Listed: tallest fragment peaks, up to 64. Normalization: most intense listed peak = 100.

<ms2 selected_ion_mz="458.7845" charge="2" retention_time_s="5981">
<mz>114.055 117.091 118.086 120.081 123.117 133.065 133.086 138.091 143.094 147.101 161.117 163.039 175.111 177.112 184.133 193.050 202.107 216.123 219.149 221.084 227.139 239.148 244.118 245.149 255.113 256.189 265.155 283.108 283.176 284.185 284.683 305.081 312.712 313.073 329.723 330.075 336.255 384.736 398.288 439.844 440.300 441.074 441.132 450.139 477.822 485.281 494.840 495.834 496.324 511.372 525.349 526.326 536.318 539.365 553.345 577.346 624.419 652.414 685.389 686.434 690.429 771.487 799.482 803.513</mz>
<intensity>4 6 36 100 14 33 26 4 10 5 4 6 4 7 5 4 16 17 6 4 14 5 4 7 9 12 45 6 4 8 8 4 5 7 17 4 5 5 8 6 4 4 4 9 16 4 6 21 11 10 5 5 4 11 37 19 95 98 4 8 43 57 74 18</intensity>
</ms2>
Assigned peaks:
118.086: y1 +V
265.155: y2 +F
577.346: y5 +RGV
690.429: y6 +L
803.513: y7 +L
114.055: b1 +[Acetyl]-A
227.139: b2 +L
496.324: b4 +LR
553.345: b5 +G
652.414: b6 +V
799.482: b7 +F
536.318: b5-17
525.349: a5
624.419: a6
771.487: a7
440.300: int LLRG
120.081: F immonium
Best match: [Acetyl]-ALLRGVFV
Estimated probability: 0.99
Lower-ranked matches: none close
Chemical formula: C44H73N11O10; Error: +0.3 ppm; Intensity explained: 63%; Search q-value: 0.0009; Protein match: 3-ketoacyl-CoA thiolase, mitochondrial (ACAA2, P42765); Location: 2-9; Neutral mass: 915.554 Da; Order taken from the database: none

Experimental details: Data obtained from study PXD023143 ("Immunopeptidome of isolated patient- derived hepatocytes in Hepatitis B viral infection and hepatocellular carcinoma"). Organism(s): Homo sapiens. Note that the peptides were measured with no protease digestion. The instrument in this experiment was Orbitrap Fusion Lumos; ions were fragmented by HCD.